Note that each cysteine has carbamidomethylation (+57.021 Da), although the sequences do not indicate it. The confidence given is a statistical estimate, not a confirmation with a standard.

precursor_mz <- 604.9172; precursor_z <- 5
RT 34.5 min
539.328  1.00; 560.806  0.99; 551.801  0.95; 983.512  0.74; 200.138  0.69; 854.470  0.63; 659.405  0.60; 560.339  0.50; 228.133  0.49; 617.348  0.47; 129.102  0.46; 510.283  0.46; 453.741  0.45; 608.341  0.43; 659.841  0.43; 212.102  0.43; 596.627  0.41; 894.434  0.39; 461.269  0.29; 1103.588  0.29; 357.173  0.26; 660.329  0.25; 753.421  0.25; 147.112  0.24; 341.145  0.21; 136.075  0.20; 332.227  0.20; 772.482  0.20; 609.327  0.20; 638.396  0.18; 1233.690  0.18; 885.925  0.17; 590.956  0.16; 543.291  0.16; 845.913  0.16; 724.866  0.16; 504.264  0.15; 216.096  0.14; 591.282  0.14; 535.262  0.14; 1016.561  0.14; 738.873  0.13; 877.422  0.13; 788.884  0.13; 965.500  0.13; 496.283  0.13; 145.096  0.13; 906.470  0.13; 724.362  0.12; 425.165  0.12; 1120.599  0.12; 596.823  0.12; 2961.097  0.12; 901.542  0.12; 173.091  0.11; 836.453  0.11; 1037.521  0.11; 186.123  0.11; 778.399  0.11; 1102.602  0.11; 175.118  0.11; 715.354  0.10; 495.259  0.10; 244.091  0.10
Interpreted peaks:
mz,ion
129.102,y1-H2O
147.112,y1
186.123,int. GK
200.138,int. VQ-CO
212.102,int. PN
216.096,int. TN
228.133,int. VQ
244.091,int. DQ
332.227,y3
341.145,int. PNE
453.741,b8++
461.269,y4
510.283,b9++
543.291,y10-H2O++
551.801,b10-H2O++
560.339,y5
560.806,b10++
596.627,y16+++
608.341,b11-H2O++
609.327,y11++
617.348,b11++
659.405,y6
659.841,y12++
715.354,y13-H2O++
724.362,y13++
724.866,y13++ isotope
772.482,y7
788.884,y14++
845.913,y15++
885.925,y16-NH3++
894.434,y16++
906.470,b8
1016.561,y9
1102.602,b10-H2O
1103.588,y10
1120.599,b10
1233.690,b11
Ranking: {"IKDQHGVQITIPNEETNSDEIVVEGKK": "firm"}
Modified residues: none | Error: +1.1 ppm | Bonds covered: 17 of 26 | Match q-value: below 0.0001 | Protein match: K Homology domain-containing protein (vgln-1, Q17832) | Residues: 444-470 | Protein's organism: Caenorhabditis elegans | Observed mass: 3019.550 Da

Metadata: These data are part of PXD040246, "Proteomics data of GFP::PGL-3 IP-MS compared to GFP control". Sample: Caenorhabditis elegans. Immunoprecipitation-mass spectrometry was used to identify protein components of PGL granules in heat-stressed Caenorhabditis elegans embryos. GFP::PGL-3 was pulled down with GFP-Trap beads from extracts of embryos grown at 26 °C and compared with a GFP-only control pull-down. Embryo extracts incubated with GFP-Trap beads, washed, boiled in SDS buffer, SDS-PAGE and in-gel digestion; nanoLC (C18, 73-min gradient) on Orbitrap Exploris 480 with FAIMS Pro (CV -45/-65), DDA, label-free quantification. Conditions of this sample: material: embryos; treatment: heat stress (26 °C); extract: GFP-Trap immunoprecipitation. The enzyme used for digestion was trypsin. The instrument in this experiment was Orbitrap Exploris 480; ions were fragmented by HCD.